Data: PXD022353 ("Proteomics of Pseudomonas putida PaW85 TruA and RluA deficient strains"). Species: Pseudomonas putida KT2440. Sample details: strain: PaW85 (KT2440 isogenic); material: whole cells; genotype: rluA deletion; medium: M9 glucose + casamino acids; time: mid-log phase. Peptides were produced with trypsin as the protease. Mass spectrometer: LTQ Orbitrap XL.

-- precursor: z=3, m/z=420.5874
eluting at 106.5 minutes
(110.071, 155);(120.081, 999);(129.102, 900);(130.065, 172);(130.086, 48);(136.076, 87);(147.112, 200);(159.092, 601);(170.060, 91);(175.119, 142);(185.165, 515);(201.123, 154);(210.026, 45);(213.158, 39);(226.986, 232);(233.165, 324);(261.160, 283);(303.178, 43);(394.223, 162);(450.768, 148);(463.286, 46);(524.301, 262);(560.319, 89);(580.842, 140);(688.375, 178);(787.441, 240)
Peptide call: VLFLVQKEQR
Match probability: 99%
Chemical formula: C58H98N16O15 | Theoretical neutral mass: 1258.7398 Da | Intensity explained: 57% | Bond coverage: 8 of 9 | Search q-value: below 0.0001 | From protein: Glycosyltransferase (PP_4940, Q88D87) | Protein positions: 3-12 | Measured neutral mass: 1258.740 Da | Residues whose order the peaks leave open: K7-E8
Annotation:
m/z 120.081: imm. F
m/z 175.119: y1
m/z 185.165: a2
m/z 213.158: b2
m/z 233.165: int LF-CO
m/z 261.160: int LF
m/z 303.178: y2
m/z 394.223: y6++
m/z 450.768: y7++
m/z 524.301: y8++
m/z 560.319: y4
m/z 580.842: y9++
m/z 688.375: y5
m/z 787.441: y6